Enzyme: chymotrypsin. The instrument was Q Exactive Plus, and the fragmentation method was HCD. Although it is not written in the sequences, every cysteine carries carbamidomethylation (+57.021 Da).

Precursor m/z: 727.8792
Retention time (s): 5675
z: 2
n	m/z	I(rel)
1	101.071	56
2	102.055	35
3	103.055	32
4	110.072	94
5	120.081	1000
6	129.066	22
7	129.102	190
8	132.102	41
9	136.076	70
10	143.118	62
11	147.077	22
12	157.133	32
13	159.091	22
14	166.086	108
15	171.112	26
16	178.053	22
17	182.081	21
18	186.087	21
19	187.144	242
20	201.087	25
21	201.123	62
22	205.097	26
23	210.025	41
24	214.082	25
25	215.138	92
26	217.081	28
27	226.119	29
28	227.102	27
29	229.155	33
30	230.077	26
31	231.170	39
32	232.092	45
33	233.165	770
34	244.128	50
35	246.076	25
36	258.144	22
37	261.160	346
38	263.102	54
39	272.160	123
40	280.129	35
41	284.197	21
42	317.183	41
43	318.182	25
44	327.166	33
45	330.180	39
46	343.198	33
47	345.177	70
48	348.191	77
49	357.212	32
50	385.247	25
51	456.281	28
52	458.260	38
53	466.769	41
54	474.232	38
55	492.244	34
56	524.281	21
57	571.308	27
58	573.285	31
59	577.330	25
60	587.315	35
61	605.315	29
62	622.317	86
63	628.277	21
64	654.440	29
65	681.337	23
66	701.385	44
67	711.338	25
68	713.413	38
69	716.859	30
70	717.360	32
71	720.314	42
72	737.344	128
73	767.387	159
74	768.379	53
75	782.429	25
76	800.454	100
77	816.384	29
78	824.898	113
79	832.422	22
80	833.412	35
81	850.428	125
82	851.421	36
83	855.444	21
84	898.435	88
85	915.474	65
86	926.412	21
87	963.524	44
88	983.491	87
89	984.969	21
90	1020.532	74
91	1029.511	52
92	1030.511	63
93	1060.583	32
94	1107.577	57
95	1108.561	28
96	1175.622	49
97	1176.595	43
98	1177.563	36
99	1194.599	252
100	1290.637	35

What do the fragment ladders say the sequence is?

For the precursor at m/z 727.8792 in charge state 2+, the neutral mass is 1453.744 Da.

y ions: C-terminus first, starting mass water plus a proton (19.018):
y1 166.086: +147.068 = F
y2 280.129: +114.043 = N
y 622.317: +342.188 = a gap (could be R + W, in either order)
y 737.344: +115.027 = D
y 850.428: +113.084 = L/I
y 1020.532: +170.104 = a gap (could be A + V, or G + L/I, in either order)
y 1194.599: +174.067 = possibly S + S
MH+ - last y ion: 260.15 = a gap (could be F + L/I, in either order)

Starting from a proton (1.007), the b series reads from the N-terminus:
b2 261.160: +260.153 = a gap (could be F + L/I, in either order)
b3 348.191: +87.031 = S
b5 492.244: +144.053 = a gap (could be G + S, in either order)
b 1175.622: +683.378 = a gap, not read here
Spacing between the final b ion and MH+ minus water: 261.12 = a gap (could be F + N, in either order)

From b 348.191, y 1020.532 and the neutral mass: 87.04 = S
From b 492.244, y 1020.532 and the neutral mass: 57.02 = G
From b 492.244, y 850.428 and the neutral mass: 113.09 = L/I

These steps get as far as (260.153 Da)SSGLLD(342.188 Da)NF, leaving the gaps open. Any L could be I.

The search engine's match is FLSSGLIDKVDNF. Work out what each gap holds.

FL accounts for the 260.153 gap (calc. 260.152).
KVD accounts for the 342.188 gap (calc. 342.190).
Total: 1453.745 Da calculated, 1453.744 Da from the precursor.

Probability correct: 99%
Peaks accounted for:
- y1+, 166.09
- y2+, 280.13
- y5+, 622.32
- y6+, 737.34
- y7+, 850.43
- y9+, 1020.53
- y11+, 1194.60
- b2+, 261.16
- b3+, 348.19
- b5+, 492.24
- b11+, 1175.62
- y2-NH3+, 263.10
- y6-NH3+, 720.31
- y7-H2O+, 832.42
- y11-H2O+, 1176.60
- y11-NH3+, 1177.56
- b3-H2O+, 330.18
- b5-H2O+, 474.23
- b6-H2O+, 587.32
- a2+, 233.17
- internal GL-CO, 143.12
- internal GL, 171.11
- internal LS, 201.12
- internal SSG-H2O, 214.08
- internal DN, 230.08
- internal SSG, 232.09
- internal DK, 244.13
- internal SGL, 258.14
- internal GLI, 284.20
- internal DKV, 343.20
- internal LSSG, 345.18
- internal IDK, 357.21
- internal IDKV, 456.28
- immonium F, 120.08